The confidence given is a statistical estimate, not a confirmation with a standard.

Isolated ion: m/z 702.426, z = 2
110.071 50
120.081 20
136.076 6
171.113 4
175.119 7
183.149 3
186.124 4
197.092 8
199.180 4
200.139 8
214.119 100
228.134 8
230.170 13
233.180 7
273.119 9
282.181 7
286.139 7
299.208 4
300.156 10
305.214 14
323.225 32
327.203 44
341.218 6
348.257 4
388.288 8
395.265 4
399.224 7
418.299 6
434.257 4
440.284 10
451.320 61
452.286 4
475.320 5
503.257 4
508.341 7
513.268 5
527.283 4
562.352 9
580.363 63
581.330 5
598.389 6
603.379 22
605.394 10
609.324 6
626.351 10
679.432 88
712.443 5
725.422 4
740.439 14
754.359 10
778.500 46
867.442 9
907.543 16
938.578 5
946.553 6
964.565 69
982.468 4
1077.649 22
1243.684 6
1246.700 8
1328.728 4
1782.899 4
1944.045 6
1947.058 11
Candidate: VNILGEVVEK[+304.2071] 99%
Modified residues: a TMTpro tag on K10; Calculated mass: 1402.8356 Da; Bond coverage: 8 of 9; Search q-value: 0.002; Protein match: Beta-adducin (Add2, Q05764); Order taken from the database: V1-N2
What each peak is:
- b2, 214.119
- y3, 679.432
- y6, 964.565
- y2, 580.363
- y1, 451.320
- y4, 778.500
- b3, 327.203
- y7, 1077.649
- y5, 907.543
- cleaved tag, 305.214
- b6, 626.351
- LGE internal, 300.156
- b4, 440.284
- y2-H2O, 562.352
- NI-CO internal, 200.139
- b2-NH3, 197.092
- NI internal, 228.134
- LGEV internal, 399.224
- GEV internal, 286.139
- NIL internal, 341.218
- y6-H2O, 946.553
- b6-NH3, 609.324
- LG internal, 171.113
- b7, 725.422
- a2, 186.124
- a3, 299.208

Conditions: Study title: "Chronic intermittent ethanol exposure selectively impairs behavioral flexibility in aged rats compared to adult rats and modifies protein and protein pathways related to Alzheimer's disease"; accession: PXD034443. Sample: Rattus norvegicus. Recorded for this sample: material: hippocampus; time: aged (70 weeks old at start); tmt mix: ethanol gavage and water gavage rats; fraction: 21. enzyme=trypsin. Tandem mass spectra were obtained on Q Exactive HF.